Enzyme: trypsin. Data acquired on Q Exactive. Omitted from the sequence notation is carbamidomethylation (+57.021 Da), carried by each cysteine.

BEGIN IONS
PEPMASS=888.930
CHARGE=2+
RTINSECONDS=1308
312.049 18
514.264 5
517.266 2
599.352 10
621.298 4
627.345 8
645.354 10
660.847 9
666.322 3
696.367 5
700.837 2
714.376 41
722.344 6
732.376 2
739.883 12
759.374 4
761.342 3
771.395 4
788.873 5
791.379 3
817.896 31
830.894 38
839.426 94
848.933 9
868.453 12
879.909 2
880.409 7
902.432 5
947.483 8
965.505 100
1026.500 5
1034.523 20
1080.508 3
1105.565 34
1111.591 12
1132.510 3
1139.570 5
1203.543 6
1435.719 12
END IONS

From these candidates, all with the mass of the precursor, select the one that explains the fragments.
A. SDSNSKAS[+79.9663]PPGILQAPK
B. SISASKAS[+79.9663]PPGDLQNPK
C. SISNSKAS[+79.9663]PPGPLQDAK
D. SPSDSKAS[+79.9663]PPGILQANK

It's B: SISASKAS[+79.9663]PPGDLQNPK. Compare the matched b and y ions: 0 for A, 10 for B, 2 for C and 0 for D.

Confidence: 0.99
Fragment annotation: y9 965.505, y6 714.376, y11-H3PO4 1105.565, y10-H3PO4 1034.523, y15-H3PO4++ 739.883, y8 868.453, b15-H3PO4 1435.719, b7 645.354, y5 599.352, y13-H3PO4++ 660.847, b7-H2O 627.345, p-NH3++ 880.409, y11 1203.543, y15++ 788.873, y6-H2O 696.367, y7 771.395, y10 1132.510, y12++ 666.322, y13-H2O++ 700.837